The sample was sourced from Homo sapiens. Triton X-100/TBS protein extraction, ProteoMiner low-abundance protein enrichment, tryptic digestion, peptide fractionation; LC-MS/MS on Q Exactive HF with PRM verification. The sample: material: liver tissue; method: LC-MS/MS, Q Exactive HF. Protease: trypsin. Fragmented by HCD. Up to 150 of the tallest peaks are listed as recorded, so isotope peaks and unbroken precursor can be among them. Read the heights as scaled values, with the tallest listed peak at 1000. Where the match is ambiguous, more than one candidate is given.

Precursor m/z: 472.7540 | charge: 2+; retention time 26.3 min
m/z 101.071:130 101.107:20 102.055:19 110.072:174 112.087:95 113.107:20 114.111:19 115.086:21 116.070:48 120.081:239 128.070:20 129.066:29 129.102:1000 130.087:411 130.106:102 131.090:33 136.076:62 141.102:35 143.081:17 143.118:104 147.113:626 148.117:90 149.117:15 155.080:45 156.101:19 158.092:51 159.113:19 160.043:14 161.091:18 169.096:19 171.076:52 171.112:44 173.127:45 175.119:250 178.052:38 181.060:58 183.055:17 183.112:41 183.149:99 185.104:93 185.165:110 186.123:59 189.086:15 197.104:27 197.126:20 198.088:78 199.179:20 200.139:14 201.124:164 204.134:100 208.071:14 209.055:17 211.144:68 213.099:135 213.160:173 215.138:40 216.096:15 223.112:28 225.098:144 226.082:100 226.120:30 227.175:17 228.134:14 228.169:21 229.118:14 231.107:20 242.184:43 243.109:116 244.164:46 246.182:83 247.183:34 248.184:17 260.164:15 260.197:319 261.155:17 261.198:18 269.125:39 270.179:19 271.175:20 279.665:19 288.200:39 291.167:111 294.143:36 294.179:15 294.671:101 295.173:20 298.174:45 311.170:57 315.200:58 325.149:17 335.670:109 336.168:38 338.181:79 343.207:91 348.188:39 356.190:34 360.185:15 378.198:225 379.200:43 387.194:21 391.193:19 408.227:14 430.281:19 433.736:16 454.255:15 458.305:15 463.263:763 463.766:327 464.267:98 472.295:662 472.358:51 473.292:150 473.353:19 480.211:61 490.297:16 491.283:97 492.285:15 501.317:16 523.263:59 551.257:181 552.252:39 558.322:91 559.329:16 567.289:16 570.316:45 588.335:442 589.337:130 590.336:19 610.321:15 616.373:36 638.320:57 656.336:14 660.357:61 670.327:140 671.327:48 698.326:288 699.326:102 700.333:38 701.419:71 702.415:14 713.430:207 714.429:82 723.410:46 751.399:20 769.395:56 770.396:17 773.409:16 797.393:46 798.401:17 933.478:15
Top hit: QNLPLSSGK isolated at M+1
Match probability: 90%
Competing matches: nothing close
Modified residues: none | Theoretical neutral mass: 942.5134 Da | Explained intensity: 44% | Protein match: 3-mercaptopyruvate sulfurtransferase (MPST, P25325) | Protein's organism: Homo sapiens | Observed mass: 943.493 Da (M+1 peak) | Residues the ladder does not order: Q1-N2
Assigned peaks: 147.113: y1 | 204.134: y2 | 291.167: y3 | 378.198: y4 | 491.283: y5 | 588.335: y6 | 294.671: y6(2+) | 701.419: y7 | 243.109: b2 | 356.190: b3 | 129.102: y1-H2O | 130.087: y1-NH3 | 186.123: y2-H2O | 360.185: y4-H2O | 225.098: b2-H2O | 226.082: b2-NH3 | 338.181: b3-H2O | 101.071: a1 | 463.263: precursor-H2O(2+) | 298.174: internal PLS | 101.107: immonium K | 130.106: y1-H2O M+1 | 131.090: y1-NH3 M+1 | 148.117: y1 M+1 | 295.173: y6(2+) M+1 | 379.200: y4 M+1 | 463.766: precursor-H2O(2+) M+1 | 464.267: precursor-H2O(2+) M+2 | 492.285: y5 M+1 | 589.337: y6 M+1 | 590.336: y6 M+2